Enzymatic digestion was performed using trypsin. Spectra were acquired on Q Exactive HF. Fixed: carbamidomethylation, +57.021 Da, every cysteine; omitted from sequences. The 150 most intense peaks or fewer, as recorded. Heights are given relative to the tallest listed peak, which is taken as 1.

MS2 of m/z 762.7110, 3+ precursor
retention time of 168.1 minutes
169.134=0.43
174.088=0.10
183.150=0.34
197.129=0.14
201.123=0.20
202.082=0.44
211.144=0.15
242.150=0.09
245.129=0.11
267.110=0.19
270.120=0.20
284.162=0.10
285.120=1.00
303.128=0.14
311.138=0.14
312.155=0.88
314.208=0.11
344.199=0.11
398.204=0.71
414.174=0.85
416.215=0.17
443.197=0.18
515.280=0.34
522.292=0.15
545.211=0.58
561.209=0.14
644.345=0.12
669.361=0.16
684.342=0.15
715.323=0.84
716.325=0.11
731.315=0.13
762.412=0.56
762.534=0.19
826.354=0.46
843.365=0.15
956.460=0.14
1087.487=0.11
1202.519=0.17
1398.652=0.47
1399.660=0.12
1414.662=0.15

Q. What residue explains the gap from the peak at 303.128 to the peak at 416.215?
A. Gap 113.087: leucine or isoleucine (L/I), residue mass 113.084.

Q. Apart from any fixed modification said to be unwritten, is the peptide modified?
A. Yes, namely oxidation on M12.

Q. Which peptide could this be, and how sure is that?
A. {"NSTIVFPLPVDM(ox)LQGIMGSNH": "95%"}

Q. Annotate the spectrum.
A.
169.134	int(PV-CO)
174.088	a2
183.150	int(PL-CO)
197.129	int(PV)
202.082	b2
211.144	int(PL)
242.150	int(LQ)
245.129	int(FP)
270.120	y2
285.120	b3-H2O
303.128	b3
312.155	int(PVD)
314.208	int(TIV)
344.199	int(VFP)
398.204	b4-H2O
414.174	y4
416.215	b4
515.280	b5
522.292	int(PLPVD)
545.211	y5
644.345	b6-H2O
715.323	y7
716.325	y7+i
826.354	y8-NH3
843.365	y8
956.460	y9
1414.662	y13

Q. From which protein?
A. Stomatin (Stom, P54116), residues 264 to 284.

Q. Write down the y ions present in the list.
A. y2, y4, y5, y7, y8, y9 and y13.

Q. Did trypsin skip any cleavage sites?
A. No missed cleavages.